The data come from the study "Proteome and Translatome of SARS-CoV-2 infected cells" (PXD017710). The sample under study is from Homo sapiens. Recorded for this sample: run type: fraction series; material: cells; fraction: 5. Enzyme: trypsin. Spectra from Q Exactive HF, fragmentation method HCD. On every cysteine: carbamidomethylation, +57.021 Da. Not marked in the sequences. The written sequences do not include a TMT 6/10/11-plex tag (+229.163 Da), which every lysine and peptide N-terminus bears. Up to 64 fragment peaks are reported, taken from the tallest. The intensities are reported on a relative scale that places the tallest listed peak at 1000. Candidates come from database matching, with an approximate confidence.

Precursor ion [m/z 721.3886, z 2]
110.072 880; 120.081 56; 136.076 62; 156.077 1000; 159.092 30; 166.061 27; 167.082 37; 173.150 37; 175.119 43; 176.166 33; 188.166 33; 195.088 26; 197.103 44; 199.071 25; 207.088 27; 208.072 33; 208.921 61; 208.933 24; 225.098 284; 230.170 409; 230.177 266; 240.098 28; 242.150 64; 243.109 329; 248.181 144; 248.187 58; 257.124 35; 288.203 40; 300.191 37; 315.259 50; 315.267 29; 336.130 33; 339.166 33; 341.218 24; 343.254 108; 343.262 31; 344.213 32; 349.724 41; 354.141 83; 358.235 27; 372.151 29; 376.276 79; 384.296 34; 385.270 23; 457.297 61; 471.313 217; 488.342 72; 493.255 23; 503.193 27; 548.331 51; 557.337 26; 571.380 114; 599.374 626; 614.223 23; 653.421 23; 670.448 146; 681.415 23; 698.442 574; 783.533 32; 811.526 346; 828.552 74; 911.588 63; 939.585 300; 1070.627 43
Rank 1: LQQVLQMESH (99%)
Modifications: only the fixed ones | Calculated mass: 1440.7598 Da | Error: +2.0 ppm | Bond coverage: 9 of 9 | Source protein: Importin subunit beta-1 (KPNB1, Q14974) | Cleavage: one end was not made by the enzyme
Explained peaks: {"imm. H": 110.07, "y(1)": 156.08, "y(2)-H2O": 225.10, "tag ion": 230.17, "internal LQ": 242.15, "y(2)": 243.11, "internal QQ": 257.12, "a(1)": 315.26, "internal QVL": 341.22, "b(1)": 343.25, "y(3)-H2O": 354.14, "y(3)": 372.15, "b(2)": 471.31, "y(4)": 503.19, "a(3)": 571.38, "b(3)": 599.37, "y(5)-NH3": 614.22, "a(4)": 670.45, "b(4)-NH3": 681.42, "b(4)": 698.44, "a(5)": 783.53, "b(5)": 811.53, "a(6)": 911.59, "b(6)": 939.59, "b(7)": 1070.63}